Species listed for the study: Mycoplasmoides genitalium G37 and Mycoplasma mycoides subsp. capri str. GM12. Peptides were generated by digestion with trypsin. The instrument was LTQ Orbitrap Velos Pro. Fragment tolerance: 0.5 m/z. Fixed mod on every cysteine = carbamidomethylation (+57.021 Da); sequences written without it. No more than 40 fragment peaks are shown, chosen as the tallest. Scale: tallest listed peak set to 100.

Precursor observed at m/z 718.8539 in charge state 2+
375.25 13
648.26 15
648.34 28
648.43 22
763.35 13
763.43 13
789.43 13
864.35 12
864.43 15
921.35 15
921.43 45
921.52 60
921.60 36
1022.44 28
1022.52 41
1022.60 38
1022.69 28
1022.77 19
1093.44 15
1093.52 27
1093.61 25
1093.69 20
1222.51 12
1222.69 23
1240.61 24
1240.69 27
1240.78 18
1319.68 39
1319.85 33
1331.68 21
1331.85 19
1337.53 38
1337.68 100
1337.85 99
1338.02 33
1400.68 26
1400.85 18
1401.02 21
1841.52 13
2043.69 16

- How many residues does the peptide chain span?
  14 residues.

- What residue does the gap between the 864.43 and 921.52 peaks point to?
  The spacing of 57.09 matches glycine (G), whose residue mass is 57.02.

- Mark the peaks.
  y3 at 375.25 | y6 at 648.34 | y7 at 763.43 | b8 at 789.43 | y8 at 864.43 | y9 at 921.52 | y10 at 1022.52 | y11 at 1093.52 | y12-H2O at 1222.69 | y12 at 1240.69 | y13 at 1337.68

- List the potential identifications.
  1. VPFATGTDTGDSIR - 99%